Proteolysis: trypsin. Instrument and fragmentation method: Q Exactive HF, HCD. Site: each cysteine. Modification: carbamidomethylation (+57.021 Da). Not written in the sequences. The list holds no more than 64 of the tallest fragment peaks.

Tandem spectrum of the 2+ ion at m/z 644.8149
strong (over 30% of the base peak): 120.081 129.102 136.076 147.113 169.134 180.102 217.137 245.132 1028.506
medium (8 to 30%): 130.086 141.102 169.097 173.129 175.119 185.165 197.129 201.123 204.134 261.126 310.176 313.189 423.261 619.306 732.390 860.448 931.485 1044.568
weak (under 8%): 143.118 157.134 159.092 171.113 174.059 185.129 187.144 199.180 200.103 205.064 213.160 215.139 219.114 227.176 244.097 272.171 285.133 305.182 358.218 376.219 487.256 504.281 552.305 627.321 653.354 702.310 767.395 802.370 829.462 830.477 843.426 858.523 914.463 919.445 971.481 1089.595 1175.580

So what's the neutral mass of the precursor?
1287.615 Da, the result of (m/z minus 1.00728) times 2.

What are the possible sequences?
LM[Oxidation]GGFNTELYK - 0.99

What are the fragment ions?
y1 147.113
y2 310.176
y3 423.261
y4 552.305
y5 653.354
y6 767.395
y7 914.463
y8 971.481
y9 1028.506
b2 261.126
y1-18 129.102
y1-17 130.086
b2-64 197.129
b8-64 802.370
imm(F) 120.081
imm(Y) 136.076